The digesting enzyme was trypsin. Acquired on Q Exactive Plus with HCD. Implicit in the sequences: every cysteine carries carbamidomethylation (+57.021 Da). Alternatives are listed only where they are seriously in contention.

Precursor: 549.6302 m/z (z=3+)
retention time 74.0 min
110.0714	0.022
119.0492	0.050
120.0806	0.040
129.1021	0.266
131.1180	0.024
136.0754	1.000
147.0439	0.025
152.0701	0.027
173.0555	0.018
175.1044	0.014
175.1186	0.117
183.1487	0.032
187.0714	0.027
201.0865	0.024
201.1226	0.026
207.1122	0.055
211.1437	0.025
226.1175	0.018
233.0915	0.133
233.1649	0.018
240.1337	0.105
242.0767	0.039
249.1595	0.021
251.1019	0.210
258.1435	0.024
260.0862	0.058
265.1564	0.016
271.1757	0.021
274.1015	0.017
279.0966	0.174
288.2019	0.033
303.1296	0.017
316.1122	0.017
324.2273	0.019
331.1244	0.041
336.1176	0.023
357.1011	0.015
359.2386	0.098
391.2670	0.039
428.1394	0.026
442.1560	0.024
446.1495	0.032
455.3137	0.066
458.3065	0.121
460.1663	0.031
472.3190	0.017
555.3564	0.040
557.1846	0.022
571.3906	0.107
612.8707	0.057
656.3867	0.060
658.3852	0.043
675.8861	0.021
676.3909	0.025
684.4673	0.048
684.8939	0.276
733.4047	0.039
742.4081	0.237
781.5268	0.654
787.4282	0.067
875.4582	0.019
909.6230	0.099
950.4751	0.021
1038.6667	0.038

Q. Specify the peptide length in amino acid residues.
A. The peptide has 15 residues.

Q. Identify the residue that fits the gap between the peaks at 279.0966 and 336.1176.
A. Here the gap is 57.0210, a match for glycine (G) with its residue mass of 57.0215.

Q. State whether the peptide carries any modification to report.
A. No modification to report.

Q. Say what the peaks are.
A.
* 175.12 = y(1) +R
* 288.20 = y(2) +I
* 359.24 = y(3) +A
* 458.31 = y(4) +V
* 571.39 = y(5) +L
* 781.53 = y(7) +PL
* 391.27 = y(7)(2+)
* 909.62 = y(8) +K
* 455.31 = y(8)(2+)
* 1038.67 = y(9) +E
* 555.36 = y(10)(2+) +A
* 612.87 = y(11)(2+) +D
* 656.39 = y(12)(2+) +S
* 684.89 = y(13)(2+) +G
* 742.41 = y(14)(2+) +D
* 279.10 = b(2) +YD
* 336.12 = b(3) +G
* 271.18 = y(2)-NH3
* 675.89 = y(13)-H2O(2+)
* 733.40 = y(14)-H2O(2+)
* 251.10 = a(2)
* 173.06 = internal DG
* 183.15 = internal PL-CO
* 187.07 = internal DA
* 201.09 = internal AE
* 211.14 = internal PL
* 240.13 = internal EK-H2O
* 242.08 = internal DGS-H2O
* 258.14 = internal EK
* 260.09 = internal DGS
* 274.10 = internal SDA
* 316.11 = internal DAE
* 324.23 = internal PLL
* 331.12 = internal GSDA
* 136.08 = imm. Y
* 676.39 = y(13)-H2O(2+) isotope

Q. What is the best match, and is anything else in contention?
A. YDGSDAEKPLLVAIR
Match confidence: secure
Alternative assignments: n/a

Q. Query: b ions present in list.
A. b2 and b3.

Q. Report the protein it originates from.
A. Cytochrome b5 heme-binding domain-containing protein (AXG93_3756s1250, A0A176VFD7), residues 552 to 566; it is shared, with other genes numbering 1.

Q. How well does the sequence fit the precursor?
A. A theoretical m/z of 549.6298 puts the error at +0.7 ppm.